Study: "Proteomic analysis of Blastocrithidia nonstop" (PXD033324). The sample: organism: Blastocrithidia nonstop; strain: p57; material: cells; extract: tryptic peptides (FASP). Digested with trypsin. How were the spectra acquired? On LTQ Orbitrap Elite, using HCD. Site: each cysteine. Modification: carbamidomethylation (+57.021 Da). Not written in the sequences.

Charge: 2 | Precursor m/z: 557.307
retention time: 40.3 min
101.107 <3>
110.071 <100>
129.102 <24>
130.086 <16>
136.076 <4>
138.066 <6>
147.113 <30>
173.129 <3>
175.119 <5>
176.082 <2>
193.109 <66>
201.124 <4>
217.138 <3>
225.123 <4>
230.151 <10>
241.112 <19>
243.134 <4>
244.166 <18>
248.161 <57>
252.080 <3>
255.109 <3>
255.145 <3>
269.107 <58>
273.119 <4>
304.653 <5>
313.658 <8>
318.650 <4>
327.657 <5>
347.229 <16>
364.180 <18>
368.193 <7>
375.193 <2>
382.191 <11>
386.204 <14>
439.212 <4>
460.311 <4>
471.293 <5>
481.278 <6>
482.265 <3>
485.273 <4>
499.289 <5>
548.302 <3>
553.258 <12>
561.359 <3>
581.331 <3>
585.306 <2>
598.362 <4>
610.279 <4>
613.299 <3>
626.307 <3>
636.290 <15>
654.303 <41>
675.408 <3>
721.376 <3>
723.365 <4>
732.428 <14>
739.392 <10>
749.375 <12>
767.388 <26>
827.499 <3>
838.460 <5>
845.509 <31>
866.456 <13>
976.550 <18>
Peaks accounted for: 147.113 y_1+; 248.161 y_2+; 347.229 y_3+; 460.311 y_4+; 561.359 y_5+; 675.408 y_6+; 732.428 y_7+; 845.509 y_8+; 976.550 y_9+; 269.107 b_2+; 382.191 b_3+; 439.212 b_4+; 553.258 b_5+; 654.303 b_6+; 327.657 b_6++; 767.388 b_7+; 866.456 b_8+; 129.102 y_1-H2O+; 130.086 y_1-NH3+; 230.151 y_2-H2O+; 827.499 y_8-H2O+; 364.180 b_3-H2O+; 636.290 b_6-H2O+; 318.650 b_6-H2O++; 749.375 b_7-H2O+; 375.193 b_7-H2O++; 241.112 a_2+; 626.307 a_6+; 739.392 a_7+; 838.460 a_8+; 548.302 parent-H2O++; 173.129 internal-VT-CO; 201.124 internal-VT; 255.109 internal-GNT-H2O; 273.119 internal-GNT; 386.204 internal-LGNT; 101.107 imm. K; 110.071 imm. H
Putative peptide: HMLGNTLVTK
P(correct): 99%
Runners-up: none found
PTMs: none
Chemical formula: C48H84N14O14S
Intensity explained: 77%
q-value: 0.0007
Residues the ladder does not order: none